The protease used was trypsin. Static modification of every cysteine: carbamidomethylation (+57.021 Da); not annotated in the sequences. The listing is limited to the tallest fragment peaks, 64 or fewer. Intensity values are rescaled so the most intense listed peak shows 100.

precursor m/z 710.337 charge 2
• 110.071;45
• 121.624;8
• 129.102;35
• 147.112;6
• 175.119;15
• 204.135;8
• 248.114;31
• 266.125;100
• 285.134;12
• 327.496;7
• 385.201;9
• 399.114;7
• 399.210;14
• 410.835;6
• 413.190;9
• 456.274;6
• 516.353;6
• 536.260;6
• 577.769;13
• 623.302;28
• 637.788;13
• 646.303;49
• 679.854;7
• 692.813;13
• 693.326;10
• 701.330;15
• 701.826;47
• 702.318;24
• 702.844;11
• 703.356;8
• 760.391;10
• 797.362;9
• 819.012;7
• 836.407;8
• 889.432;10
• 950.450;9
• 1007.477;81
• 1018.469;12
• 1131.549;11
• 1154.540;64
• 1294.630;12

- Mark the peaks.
  175.119 (y(1) +R), 399.210 (y(3) +SH), 536.260 (y(4) +H), 623.302 (y(5) +S), 836.407 (y(7) +NV), 950.450 (y(8) +N), 1007.477 (y(9) +G), 1154.540 (y(10) +F), 577.769 (y(10) 2+), 646.303 (y(11) 2+ +H), 266.125 (b(3) +GAH), 413.190 (b(4) +F), 797.362 (b(8)), 637.788 (y(11)-NH3 2+), 248.114 (b(3)-H2O), 701.330 (prec-H2O 2+), 701.826 (prec-NH3 2+), 285.134 (int HF), 110.071 (immonium H)

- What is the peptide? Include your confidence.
  GAHFGNNVSHSHR [firm]